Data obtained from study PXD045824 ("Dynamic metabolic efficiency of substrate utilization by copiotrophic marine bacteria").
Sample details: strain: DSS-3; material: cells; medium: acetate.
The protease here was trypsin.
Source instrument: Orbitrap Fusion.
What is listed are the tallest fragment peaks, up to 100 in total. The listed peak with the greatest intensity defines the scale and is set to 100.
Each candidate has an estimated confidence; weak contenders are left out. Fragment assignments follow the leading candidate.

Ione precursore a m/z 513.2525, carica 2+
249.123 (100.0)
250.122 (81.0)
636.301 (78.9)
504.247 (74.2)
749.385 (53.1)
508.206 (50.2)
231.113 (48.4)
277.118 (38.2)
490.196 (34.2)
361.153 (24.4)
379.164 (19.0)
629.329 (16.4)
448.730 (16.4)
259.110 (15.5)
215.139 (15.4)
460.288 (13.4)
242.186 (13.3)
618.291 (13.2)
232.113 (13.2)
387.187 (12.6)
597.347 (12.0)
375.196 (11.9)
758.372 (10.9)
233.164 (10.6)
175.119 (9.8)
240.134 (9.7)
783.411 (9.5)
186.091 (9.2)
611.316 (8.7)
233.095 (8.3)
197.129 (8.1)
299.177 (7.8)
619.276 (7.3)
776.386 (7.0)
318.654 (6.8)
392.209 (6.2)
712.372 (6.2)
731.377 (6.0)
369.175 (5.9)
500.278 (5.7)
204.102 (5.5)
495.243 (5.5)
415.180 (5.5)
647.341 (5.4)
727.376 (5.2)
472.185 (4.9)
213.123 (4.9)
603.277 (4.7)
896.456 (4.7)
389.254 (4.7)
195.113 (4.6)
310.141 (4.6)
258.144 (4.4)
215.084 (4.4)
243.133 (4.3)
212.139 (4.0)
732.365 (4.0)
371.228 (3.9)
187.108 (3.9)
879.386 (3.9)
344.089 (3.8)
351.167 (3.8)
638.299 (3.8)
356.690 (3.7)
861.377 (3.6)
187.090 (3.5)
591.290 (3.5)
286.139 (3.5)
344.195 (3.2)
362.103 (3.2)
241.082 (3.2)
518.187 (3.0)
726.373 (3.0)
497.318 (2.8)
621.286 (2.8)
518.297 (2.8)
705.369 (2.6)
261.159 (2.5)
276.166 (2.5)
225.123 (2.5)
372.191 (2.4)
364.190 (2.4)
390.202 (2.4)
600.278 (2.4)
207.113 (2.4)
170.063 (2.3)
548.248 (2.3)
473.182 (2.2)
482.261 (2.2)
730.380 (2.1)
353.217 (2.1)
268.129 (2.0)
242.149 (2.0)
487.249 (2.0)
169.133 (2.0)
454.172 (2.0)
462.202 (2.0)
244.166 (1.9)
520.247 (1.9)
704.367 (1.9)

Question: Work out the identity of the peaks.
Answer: y2 250.122, y3 379.164, y4 508.206, y5 636.301, y5++ 318.654, y6 749.385, y6++ 375.196, y7 896.456, y7++ 448.730, b2 277.118, b3 390.202, b4 518.297, b5 647.341, b6 776.386, b7 879.386, y2-H2O 232.113, y2-NH3 233.095, y3-H2O 361.153, y4-H2O 490.196, y5-H2O 618.291, y5-NH3 619.276, y5-NH3++ 310.141, y6-H2O 731.377, y6-NH3 732.365, b2-H2O 259.110, b3-H2O 372.191, b5-H2O 629.329, b6-H2O 758.372, b7-H2O 861.377, a2 249.123, parent-H2O++ 504.247, internal FI-CO 233.164, internal KE-H2O 240.134, internal IK 242.186, internal KE 258.144, internal FI 261.159, internal EEC-H2O 344.089, internal IKE-H2O 353.217, internal EEC 362.103, internal KEE-H2O 369.175, internal IKE 371.228, internal KEE 387.187, internal FIK 389.254

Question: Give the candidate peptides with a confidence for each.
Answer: EFIKEECK (0.99)

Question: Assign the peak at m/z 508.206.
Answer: m/z 508.206 is y4: the last 4 residues (EECK), charge 1+.

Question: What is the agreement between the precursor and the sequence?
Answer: By calculation the m/z is 513.2522, which means an error of +0.5 ppm.